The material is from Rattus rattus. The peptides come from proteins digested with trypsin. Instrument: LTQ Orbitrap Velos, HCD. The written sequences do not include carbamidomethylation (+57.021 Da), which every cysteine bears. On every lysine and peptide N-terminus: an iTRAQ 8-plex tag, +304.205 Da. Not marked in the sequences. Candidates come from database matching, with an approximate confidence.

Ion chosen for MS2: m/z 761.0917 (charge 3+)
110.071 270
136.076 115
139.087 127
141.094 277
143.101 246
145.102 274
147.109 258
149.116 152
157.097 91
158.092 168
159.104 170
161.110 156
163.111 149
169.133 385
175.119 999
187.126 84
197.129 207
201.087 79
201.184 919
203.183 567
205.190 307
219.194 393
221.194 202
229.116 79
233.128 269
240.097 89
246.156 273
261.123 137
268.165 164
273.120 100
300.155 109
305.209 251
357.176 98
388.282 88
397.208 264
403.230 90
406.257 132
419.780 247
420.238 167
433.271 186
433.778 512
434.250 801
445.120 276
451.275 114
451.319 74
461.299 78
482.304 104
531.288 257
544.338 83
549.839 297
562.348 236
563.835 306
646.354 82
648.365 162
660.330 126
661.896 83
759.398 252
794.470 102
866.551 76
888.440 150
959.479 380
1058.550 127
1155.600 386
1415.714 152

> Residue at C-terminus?
The residue is arginine (R).

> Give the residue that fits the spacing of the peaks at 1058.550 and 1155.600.
Between the peaks lies a gap of 97.050, matching proline (P), for which the residue mass is 97.053.

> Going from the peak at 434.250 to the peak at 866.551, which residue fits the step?
That is a gap of 432.301, so it matches lysine (K) with an iTRAQ 8-plex tag (residue mass 432.300).

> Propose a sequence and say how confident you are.
1. EKPYPVAEVEQLDR, high, 99%

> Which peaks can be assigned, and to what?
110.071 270 ?
136.076 115 immonium Y
139.087 127 ?
141.094 277 ?
143.101 246 ?
145.102 274 ?
147.109 258 ?
149.116 152 ?
157.097 91 ?
158.092 168 y1-NH3
159.104 170 ?
161.110 156 ?
163.111 149 ?
169.133 385 ?
175.119 999 y1
187.126 84 ?
197.129 207 ?
201.087 79 ?
201.184 919 ?
203.183 567 ?
205.190 307 ?
219.194 393 ?
221.194 202 ?
229.116 79 ?
233.128 269 ?
240.097 89 ?
246.156 273 ?
261.123 137 ?
268.165 164 int. PVA
273.120 100 y2-NH3
300.155 109 int. VAE
305.209 251 tag ion
357.176 98 int. VEQ
388.282 88 ?
397.208 264 int. PVAE
403.230 90 y3
406.257 132 a1
419.780 247 ?
420.238 167 ?
433.271 186 ?
433.778 512 b2^2
434.250 801 b1
445.120 276 ?
451.275 114 ?
451.319 74 ?
461.299 78 ?
482.304 104 b3^2
531.288 257 y4
544.338 83 ?
549.839 297 ?
562.348 236 ?
563.835 306 b4^2
646.354 82 ?
648.365 162 ?
660.330 126 y5
661.896 83 b6^2
759.398 252 y6
794.470 102 ?
866.551 76 b2
888.440 150 y7
959.479 380 y8
1058.550 127 y9
1155.600 386 y10
1415.714 152 y12

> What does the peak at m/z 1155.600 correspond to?
The signal at m/z 1155.600 is annotated y10: the last 10 residues (PVAEVEQLDR), charge 1+.

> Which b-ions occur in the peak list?
b1, b2, b3, b4 and b6.

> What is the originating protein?
Lon protease homolog 2, peroxisomal (Lonp2, Q3MIB4, Rattus norvegicus), residues 116 to 129; the same sequence is also encoded elsewhere (other genes: 1).